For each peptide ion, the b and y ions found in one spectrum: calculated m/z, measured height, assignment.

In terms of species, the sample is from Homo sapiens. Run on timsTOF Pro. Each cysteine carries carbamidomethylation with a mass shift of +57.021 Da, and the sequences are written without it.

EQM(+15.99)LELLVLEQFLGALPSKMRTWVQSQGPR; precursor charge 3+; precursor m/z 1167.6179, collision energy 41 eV
457.252 91.7 "y4"
544.284 100.0 "y5"
672.342 33.0 "y6"
673.343 52.4 "y11++"
760.355 34.0 "b6"
873.439 42.2 "b7"
957.490 26.2 "y8"
972.507 39.8 "b8"
1058.538 53.4 "y9"
1078.587 20.9 "b19++"
1265.173 33.0 "y22++"
1314.708 44.7 "y23++"
1371.250 27.7 "y24++"
1415.256 10.7 "b24++"
1479.285 44.2 "b25++"
1522.801 33.5 "b26++"

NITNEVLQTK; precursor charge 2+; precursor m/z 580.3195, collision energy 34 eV
376.219 43.2 "y3"
489.303 76.5 "y4"
572.267 100.0 "b5"
831.457 47.0 "y7"
912.479 60.6 "b8"
932.505 59.1 "y8"
1045.589 6.8 "y9"

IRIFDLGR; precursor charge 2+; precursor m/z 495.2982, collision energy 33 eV
345.224 100.0 "y3"
460.251 34.2 "y4"
530.345 46.8 "b4"
607.320 49.3 "y5"
645.372 74.5 "b5"
720.404 67.5 "y6"
758.456 33.8 "b6"
815.477 23.8 "b7"

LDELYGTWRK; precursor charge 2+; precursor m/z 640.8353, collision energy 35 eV
358.161 22.4 "b3"
471.245 14.9 "b4"
489.293 33.2 "y3"
590.341 11.0 "y4"
647.362 100.0 "y5"
810.426 17.7 "y6"
923.510 22.2 "y7"
1052.552 23.8 "y8"
1167.579 8.6 "y9"

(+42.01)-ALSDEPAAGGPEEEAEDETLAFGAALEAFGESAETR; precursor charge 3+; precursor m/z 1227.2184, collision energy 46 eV
314.171 88.2 "b3"
429.198 71.6 "b4"
476.246 100.0 "y4"
558.241 96.0 "b5"
692.321 39.4 "y6"
726.330 64.6 "b7"
749.342 71.6 "y7"
778.373 52.7 "y15++"
797.368 63.0 "b8"
854.389 60.6 "b9"
896.411 96.8 "y8"
911.411 57.5 "b10"
967.448 36.2 "y9"
1096.491 55.9 "y10"
1209.575 8.7 "y11"
1266.548 60.6 "b13"
1280.612 48.0 "y12"
1385.122 96.0 "y26++"
1395.591 36.2 "b14"
1408.670 32.3 "y14"
1442.144 47.2 "y28++"